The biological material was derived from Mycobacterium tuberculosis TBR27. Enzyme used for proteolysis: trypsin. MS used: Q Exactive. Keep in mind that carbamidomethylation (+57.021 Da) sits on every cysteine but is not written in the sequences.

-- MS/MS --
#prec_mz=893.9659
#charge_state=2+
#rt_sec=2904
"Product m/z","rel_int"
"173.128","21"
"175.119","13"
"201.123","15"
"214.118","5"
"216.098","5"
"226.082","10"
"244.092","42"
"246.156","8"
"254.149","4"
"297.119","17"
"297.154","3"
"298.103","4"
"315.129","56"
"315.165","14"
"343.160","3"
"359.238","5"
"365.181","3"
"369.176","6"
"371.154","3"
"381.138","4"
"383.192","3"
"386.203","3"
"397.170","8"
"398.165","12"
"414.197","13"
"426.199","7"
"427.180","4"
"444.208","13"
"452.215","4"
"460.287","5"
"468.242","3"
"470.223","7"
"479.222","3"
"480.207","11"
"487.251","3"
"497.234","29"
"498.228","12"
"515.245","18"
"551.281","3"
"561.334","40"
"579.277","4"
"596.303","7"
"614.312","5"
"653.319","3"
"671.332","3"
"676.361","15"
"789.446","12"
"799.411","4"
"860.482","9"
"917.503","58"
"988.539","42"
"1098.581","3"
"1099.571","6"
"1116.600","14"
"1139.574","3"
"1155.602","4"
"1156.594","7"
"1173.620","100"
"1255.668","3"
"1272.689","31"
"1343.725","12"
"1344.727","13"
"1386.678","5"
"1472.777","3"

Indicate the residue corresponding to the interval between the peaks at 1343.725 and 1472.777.
The interval measures 129.052 and matches glutamate (E), residue mass 129.043.

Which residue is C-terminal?
Arginine, written R.

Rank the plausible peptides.
TVNEAVGQAGALDTTLAR
Confidence: 99%

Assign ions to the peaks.
1173.620 y12
917.503 y9
315.129 NEA internal
988.539 y10
244.092 NE internal
561.334 y5
1272.689 y13
497.234 b5-H2O
173.128 a2
515.245 b5
297.119 NEA-H2O internal
676.361 y6
201.123 b2
1116.600 y11
315.165 b3
175.119 y1
414.197 VNEA internal
1344.727 y14 isotope
444.208 b4
789.446 y7
1343.725 y14
226.082 NE-H2O internal
860.482 y8
246.156 y2
596.303 b6-H2O
426.199 b4-H2O
1156.594 y12-NH3
1099.571 y11-NH3
214.118 VN internal
614.312 b6
359.238 y3
216.098 NE-CO internal
460.287 y4
1155.602 y12-H2O
427.180 b4-NH3
487.251 a5
343.160 VNE internal
653.319 b7-H2O
1098.581 y11-H2O
297.154 b3-H2O
1472.777 y15
1255.668 y13-NH3
671.332 b7

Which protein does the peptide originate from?
Glutamate synthase [NADPH] large chain (gltB, P96218), residues 1191 to 1208.

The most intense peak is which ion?
Assignment for m/z 1173.620: y12, i.e. the last 12 residues (GQAGALDTTLAR), charge 1+.